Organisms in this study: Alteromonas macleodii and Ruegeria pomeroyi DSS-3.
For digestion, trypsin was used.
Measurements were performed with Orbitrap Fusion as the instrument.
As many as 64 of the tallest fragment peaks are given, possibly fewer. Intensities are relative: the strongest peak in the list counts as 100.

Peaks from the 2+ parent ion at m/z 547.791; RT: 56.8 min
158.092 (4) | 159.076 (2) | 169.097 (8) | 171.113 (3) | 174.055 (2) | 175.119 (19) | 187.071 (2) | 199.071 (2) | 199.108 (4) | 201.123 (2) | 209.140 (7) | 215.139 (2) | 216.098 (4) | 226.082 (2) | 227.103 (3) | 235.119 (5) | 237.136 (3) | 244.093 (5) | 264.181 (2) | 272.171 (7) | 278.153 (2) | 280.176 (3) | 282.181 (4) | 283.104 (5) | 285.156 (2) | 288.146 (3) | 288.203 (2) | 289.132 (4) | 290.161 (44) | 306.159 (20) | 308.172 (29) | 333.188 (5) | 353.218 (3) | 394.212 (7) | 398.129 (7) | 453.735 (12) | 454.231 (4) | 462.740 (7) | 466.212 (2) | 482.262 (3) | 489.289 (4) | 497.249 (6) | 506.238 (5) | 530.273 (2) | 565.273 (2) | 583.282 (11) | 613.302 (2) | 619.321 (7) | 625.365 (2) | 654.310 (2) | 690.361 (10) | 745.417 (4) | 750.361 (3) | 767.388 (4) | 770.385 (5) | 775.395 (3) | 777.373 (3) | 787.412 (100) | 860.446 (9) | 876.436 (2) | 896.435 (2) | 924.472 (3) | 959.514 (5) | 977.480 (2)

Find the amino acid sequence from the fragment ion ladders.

The neutral mass is 1093.567 Da for the 2+ precursor at m/z 547.791.

y series from the C-terminal end, starting value H2O + H+ (19.018):
y1 175.119: +156.101 = R
y2 306.159: +131.040 = M
y4 506.238: +200.079 = a gap that could be A + E
y5 619.321: +113.083 = L/I
y6 690.361: +71.040 = A
y7 787.412: +97.051 = P
y8 924.472: +137.060 = H
How far from the last y ion to MH+? 170.10 = a gap that could be A + V, or G + L/I

The b ladder begins at 1.007 (a proton) and is read from the N-terminus:
b2 171.113: +170.106 = a gap that could be A + V, or G + L/I
b3 308.172: +137.059 = H

From these steps alone: {170.106}HPAL{200.079}MR. L is written for L/I.

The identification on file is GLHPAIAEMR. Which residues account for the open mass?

The gap of 170.106 is GL, calculated 170.106.
The gap of 200.079 is AE, calculated 200.080.
Calculated mass 1093.570 Da; observed 1093.567 Da.

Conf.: near certain, 99%
Interpreted peaks: 787.412 (y(7)) | 290.161 (b(3)-H2O) | 308.172 (b(3)) | 306.159 (y(2)) | 175.119 (y(1)) | 453.735 (y(8)-H2O++) | 690.361 (y(6)) | 169.097 (int(PA)) | 619.321 (y(5)) | 462.740 (y(8)++) | 394.212 (y(7)++) | 235.119 (int(HP)) | 770.385 (y(7)-NH3) | 506.238 (y(4)) | 282.181 (int(PAI)) | 158.092 (y(1)-NH3) | 454.231 (y(8)-NH3++) | 289.132 (y(2)-NH3) | 482.262 (int(PAIAE)) | 353.218 (int(PAIA)) | 171.113 (b(2)) | 280.176 (a(3)) | 924.472 (y(8)) | 613.302 (int(PAIAEM))